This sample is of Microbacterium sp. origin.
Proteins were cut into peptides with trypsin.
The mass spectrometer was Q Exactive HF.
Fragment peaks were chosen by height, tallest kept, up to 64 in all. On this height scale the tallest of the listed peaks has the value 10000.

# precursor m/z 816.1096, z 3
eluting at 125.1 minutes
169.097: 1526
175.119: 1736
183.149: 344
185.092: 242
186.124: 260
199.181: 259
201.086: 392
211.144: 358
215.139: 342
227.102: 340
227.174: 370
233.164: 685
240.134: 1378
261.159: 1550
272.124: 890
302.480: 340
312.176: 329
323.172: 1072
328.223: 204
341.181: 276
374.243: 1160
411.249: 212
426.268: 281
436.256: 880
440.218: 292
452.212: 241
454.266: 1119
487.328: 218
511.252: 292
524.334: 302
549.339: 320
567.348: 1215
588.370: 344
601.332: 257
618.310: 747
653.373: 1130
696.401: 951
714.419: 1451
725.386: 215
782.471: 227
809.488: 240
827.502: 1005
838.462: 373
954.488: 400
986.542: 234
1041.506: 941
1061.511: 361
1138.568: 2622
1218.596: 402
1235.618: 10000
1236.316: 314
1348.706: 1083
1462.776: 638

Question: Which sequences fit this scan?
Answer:
  AAEPAATLIFLLPPSWDELVHR: confident

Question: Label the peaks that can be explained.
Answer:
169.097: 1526 PA internal
175.119: 1736 y1
183.149: 344 LP-28 internal
185.092: 242 PS internal
186.124: 260 unassigned
199.181: 259 LI-28 internal
201.086: 392 AE internal
211.144: 358 LP internal
215.139: 342 TL internal
227.102: 340 EP internal
227.174: 370 LI internal
233.164: 685 IF-28 internal
240.134: 1378 PAA internal
261.159: 1550 IF internal
272.124: 890 b3
302.480: 340 unassigned
312.176: 329 y2
323.172: 1072 unassigned
328.223: 204 TLI internal
341.181: 276 PAAT internal
374.243: 1160 LIF internal
411.249: 212 y3
426.268: 281 unassigned
436.256: 880 unassigned
440.218: 292 b5
452.212: 241 unassigned
454.266: 1119 PAATL internal
487.328: 218 LIFL internal
511.252: 292 b6
524.334: 302 y4
549.339: 320 unassigned
567.348: 1215 PAATLI internal
588.370: 344 unassigned
601.332: 257 unassigned
618.310: 747 y10^2
653.373: 1130 y5
696.401: 951 unassigned
714.419: 1451 unassigned
725.386: 215 b8
782.471: 227 unassigned
809.488: 240 unassigned
827.502: 1005 unassigned
838.462: 373 b9
954.488: 400 y7
986.542: 234 unassigned
1041.506: 941 y8
1061.511: 361 unassigned
1138.568: 2622 y9
1218.596: 402 y10-17
1235.618: 10000 y10
1236.316: 314 unassigned
1348.706: 1083 y11
1462.776: 638 unassigned

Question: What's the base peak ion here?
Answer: At m/z 1235.618: y10, corresponding to the last 10 residues (PPSWDELVHR), charge 1+.

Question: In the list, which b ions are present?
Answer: b3, b5, b6, b8 and b9.

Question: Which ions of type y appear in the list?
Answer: y1, y2, y3, y4, y5, y7, y8, y9, y10 and y11.